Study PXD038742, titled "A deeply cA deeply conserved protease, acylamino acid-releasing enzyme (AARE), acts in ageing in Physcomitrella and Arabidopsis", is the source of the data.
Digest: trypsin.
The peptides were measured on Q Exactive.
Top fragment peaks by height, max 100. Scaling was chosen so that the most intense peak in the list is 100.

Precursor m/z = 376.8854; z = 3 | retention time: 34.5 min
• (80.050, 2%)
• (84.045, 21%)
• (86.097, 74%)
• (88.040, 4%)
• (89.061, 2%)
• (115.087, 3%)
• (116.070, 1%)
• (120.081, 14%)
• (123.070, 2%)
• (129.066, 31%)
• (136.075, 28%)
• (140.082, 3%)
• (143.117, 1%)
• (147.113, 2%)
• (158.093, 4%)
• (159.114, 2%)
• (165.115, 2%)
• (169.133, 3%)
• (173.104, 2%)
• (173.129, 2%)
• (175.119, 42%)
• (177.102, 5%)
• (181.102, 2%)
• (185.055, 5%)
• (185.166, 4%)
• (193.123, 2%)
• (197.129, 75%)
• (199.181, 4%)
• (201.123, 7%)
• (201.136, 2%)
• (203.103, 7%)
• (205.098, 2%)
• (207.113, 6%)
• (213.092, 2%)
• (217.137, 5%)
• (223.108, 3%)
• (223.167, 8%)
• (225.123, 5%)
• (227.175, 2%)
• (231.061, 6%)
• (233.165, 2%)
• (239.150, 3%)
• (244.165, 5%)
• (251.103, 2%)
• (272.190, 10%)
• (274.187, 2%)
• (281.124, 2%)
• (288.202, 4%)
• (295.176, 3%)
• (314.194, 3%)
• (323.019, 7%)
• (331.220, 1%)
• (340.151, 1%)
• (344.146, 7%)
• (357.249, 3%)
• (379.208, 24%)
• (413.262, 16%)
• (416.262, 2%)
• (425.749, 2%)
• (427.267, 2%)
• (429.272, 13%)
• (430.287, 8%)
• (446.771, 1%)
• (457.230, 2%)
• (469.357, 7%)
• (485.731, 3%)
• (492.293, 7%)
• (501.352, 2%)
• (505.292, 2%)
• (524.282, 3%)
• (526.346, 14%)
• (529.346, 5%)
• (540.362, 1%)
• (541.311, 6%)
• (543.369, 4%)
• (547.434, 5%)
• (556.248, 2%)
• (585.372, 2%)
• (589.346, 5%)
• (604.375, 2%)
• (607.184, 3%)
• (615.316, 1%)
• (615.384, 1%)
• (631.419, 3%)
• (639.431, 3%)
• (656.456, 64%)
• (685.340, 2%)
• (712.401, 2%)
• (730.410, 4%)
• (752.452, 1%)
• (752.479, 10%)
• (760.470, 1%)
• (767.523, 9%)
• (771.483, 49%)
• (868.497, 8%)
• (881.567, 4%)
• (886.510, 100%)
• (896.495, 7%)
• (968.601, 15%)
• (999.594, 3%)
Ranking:
1. EIDDLIVRR: confident
Modified residues: none
Molecular formula: C48H85N15O16
Precursor error: +4.0 ppm
Matched intensity: 52%
Cleavages seen: 8 of 8
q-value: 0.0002
Source protein: Lipoxygenase (LOC112292633, A9U1H4)
Precursor neutral mass: 1127.634 Da
Order not shown by the fragments: none
Peaks accounted for: 84.045 imm E-H2O, 86.097 imm L/I, 88.040 imm D, 158.093 y1-NH3, 175.119 y1, 199.181 int. LI-CO, 225.123 b2-H2O, 227.175 int. LI, 231.061 int. DD, 272.190 y4²⁺, 314.194 y2-NH3, 331.220 y2, 340.151 b3-H2O, 344.146 int. IDD, 413.262 y3-NH3, 430.287 y3, 457.230 int. IDDL, 526.346 y4-NH3, 543.369 y4, 639.431 y5-NH3, 656.456 y5, 771.483 y6, 868.497 y7-H2O, 886.510 y7, 999.594 y8